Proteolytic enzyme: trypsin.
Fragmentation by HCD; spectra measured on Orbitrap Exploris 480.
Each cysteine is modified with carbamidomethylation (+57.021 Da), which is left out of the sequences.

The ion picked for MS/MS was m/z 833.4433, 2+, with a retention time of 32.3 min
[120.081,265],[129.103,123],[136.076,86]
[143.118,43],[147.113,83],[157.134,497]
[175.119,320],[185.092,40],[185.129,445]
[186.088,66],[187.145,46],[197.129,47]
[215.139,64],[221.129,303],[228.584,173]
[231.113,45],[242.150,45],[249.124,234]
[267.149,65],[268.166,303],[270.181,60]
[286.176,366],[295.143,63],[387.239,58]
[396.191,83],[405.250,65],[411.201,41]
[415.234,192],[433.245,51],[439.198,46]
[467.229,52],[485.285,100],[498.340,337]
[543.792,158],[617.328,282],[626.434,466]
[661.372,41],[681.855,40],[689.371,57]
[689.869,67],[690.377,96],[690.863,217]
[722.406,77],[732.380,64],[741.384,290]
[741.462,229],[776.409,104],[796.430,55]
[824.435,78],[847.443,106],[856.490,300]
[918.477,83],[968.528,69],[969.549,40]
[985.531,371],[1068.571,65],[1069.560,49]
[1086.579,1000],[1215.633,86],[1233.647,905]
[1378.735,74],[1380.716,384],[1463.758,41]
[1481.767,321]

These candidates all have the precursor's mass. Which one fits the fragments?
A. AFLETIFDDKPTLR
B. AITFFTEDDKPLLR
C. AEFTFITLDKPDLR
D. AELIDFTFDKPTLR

Answer B: AITFFTEDDKPLLR. Number of matched b and y ions: 1 for A, 17 for B, 2 for C and 1 for D.

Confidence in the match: confident, 99%
Labelled peaks: 175.119 y1, 498.340 y4, 626.434 y5, 741.462 y6, 856.490 y7, 985.531 y8, 1086.579 y9, 543.792 y9^2, 1233.647 y10, 617.328 y10^2, 1380.716 y11, 690.863 y11^2, 1481.767 y12, 741.384 y12^2, 185.129 b2, 286.176 b3, 433.245 b4, 1068.571 y9-H2O, 1069.560 y9-NH3, 1215.633 y10-H2O, 681.855 y11-H2O^2, 1463.758 y12-H2O, 732.380 y12-H2O^2, 268.166 b3-H2O, 415.234 b4-H2O, 157.134 a2, 405.250 a4, 824.435 precursor-H2O^2, 187.145 internal-IT-CO, 197.129 internal-IT-H2O, 215.139 internal-IT, 221.129 internal-TF-CO, 231.113 internal-TF-H2O, 249.124 internal-TF, 267.149 internal-FF-CO, 295.143 internal-FF, 396.191 internal-TFF, 120.081 Imm-F